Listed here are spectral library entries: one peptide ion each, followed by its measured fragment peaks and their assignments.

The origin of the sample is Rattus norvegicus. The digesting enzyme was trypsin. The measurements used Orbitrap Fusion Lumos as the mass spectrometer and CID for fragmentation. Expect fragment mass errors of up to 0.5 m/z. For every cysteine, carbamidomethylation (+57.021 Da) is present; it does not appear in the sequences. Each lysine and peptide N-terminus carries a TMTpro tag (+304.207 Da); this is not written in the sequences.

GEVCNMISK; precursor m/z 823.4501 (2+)
622.4,"999"
475.3,"373"
815.2,"309"
1491.8,"305"
538.4,"260" y2
1490.8,"259"
1109.5,"250"
1486.8,"230"
1485.8,"187"
1487.8,"184"
1489.8,"182"
996.5,"168"
376.2,"166"
1492.8,"145"
806.4,"143"
792.1,"138"
1057.5,"137"
1488.8,"133"
491.3,"132" b2
451.3,"131" y1
651.5,"125" y3
539.4,"107" y2+i
1108.5,"106" b7
590.4,"103" b3
1196.6,"98"
995.5,"98" b6
1156.7,"95"
805.7,"92"
799.3,"90"
594.4,"83"
652.4,"75"
1046.6,"73"
1056.6,"71" y6
1110.6,"71"
1417.8,"67"
633.9,"66" y8-H2O²⁺
816.0,"62"
1040.7,"60"
783.4,"58"
591.3,"57"
633.1,"54"
750.4,"54" b4
1045.6,"54"
782.5,"52" y4
865.4,"52"
897.5,"52"
452.3,"50" y1+i
660.0,"50"
623.5,"48"
598.0,"48"
808.7,"47"
770.1,"46"
492.3,"45" b2+i
305.3,"44"
691.2,"44"
630.8,"44"
968.6,"43"
800.2,"43"
793.3,"42"
774.9,"42"
997.5,"42"
631.7,"41"
896.6,"41" y5
948.1,"41"
P(correct): 99%